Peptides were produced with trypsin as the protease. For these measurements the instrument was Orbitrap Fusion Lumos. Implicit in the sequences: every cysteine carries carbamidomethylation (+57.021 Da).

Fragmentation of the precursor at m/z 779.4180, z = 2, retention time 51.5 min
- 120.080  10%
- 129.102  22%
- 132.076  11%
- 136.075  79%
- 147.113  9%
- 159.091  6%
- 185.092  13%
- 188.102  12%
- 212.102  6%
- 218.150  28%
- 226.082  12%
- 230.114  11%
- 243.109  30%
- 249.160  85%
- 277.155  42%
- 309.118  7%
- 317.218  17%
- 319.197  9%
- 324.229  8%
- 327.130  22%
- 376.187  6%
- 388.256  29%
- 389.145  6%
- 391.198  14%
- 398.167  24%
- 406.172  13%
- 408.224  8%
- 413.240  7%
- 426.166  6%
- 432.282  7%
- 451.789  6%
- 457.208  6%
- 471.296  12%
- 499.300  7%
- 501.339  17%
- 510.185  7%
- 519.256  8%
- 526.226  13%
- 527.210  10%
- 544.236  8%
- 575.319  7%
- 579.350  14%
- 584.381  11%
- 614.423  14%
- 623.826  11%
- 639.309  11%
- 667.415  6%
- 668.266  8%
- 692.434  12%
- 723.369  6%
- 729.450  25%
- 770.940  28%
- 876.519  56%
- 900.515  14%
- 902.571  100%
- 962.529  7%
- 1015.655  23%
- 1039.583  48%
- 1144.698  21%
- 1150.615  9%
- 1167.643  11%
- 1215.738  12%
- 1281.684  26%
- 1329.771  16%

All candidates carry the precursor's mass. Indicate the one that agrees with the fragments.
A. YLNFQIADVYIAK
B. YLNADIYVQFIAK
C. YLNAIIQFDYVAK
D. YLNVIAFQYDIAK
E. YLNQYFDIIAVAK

Final answer: E, YLNQYFDIIAVAK.

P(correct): 99%
Peak identities:
* 147.113 = y(1)
* 218.150 = y(2)
* 317.218 = y(3)
* 388.256 = y(4)
* 501.339 = y(5)
* 614.423 = y(6)
* 729.450 = y(7)
* 876.519 = y(8)
* 1039.583 = y(9)
* 1167.643 = y(10)
* 1281.684 = y(11)
* 277.155 = b(2)
* 391.198 = b(3)
* 519.256 = b(4)
* 129.102 = y(1)-H2O
* 1150.615 = y(10)-NH3
* 575.319 = y(10)-H2O²⁺
* 249.160 = a(2)
* 243.109 = NQ internal
* 376.187 = FDI internal
* 406.172 = NQY internal
* 413.240 = DIIA internal
* 426.166 = YFD internal
* 120.080 = immonium F
* 136.075 = immonium Y
Probably mixed in: QTNAEIPIIFLTAK, 2+, precursor 779.94. Ions: b(2) 230.114, y(3) 319.197, y(4) 432.282, b(5) 544.236, y(5) 579.350, y(6) 692.434, y(8) 902.571, y(9) 1015.655, y(10) 1144.698, y(11) 1215.738, y(12) 1329.771